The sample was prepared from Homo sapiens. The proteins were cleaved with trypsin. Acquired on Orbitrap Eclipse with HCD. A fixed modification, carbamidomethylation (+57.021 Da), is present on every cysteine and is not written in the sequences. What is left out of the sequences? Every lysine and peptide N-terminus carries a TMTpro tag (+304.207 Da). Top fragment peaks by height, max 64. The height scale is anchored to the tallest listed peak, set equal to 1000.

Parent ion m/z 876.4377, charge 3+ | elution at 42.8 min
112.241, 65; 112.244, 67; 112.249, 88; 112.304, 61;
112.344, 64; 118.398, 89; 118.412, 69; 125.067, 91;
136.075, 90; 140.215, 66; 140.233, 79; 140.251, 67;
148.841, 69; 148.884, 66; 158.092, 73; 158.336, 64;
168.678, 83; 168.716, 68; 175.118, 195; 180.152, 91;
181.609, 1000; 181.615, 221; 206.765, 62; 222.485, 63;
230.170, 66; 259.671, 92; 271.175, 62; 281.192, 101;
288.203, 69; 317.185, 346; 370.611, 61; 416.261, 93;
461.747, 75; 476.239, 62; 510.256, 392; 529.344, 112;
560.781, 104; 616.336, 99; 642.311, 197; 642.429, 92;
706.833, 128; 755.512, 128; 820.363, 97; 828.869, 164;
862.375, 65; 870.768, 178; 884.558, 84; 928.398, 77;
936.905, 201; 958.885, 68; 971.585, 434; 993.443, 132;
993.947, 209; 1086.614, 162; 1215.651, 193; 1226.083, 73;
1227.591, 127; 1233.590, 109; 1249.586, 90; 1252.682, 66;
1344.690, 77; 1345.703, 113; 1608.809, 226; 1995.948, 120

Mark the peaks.
y1 +R	175.118
y2 +I	288.203
y3 +Q	416.261
y4 +L	529.344
y5 +L	642.429
y6 +L	755.512
y7 +E	884.558
y8 +S	971.585
y9 +D	1086.614
y10 +E	1215.651
y11 +E	1344.690
y13 +TY	1608.809
b2++ +GR	259.671
b3++ +D	317.185
b7++	510.256
b8++ +T	560.781
b9++ +Y	642.311
b10++ +E	706.833
b12++ +ED	828.869
b14++ +SE	936.905
b15++ +L	993.443
y1-NH3	158.092
y2-NH3	271.175
b3-NH3	616.336
b14-NH3++	928.398
precursor-NH3+++	870.768
immonium Y	136.075
b15++ 13C	993.947
y11 13C	1345.703

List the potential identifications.
- GRDPSSDTYEEDSELLLQIR (high)

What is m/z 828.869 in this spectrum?
Ion b12++ is the peak at m/z 828.869: the first 12 residues (GRDPSSDTYEED), charge 2+.

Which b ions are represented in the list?
b2, b3, b7, b8, b9, b10, b12, b14 and b15.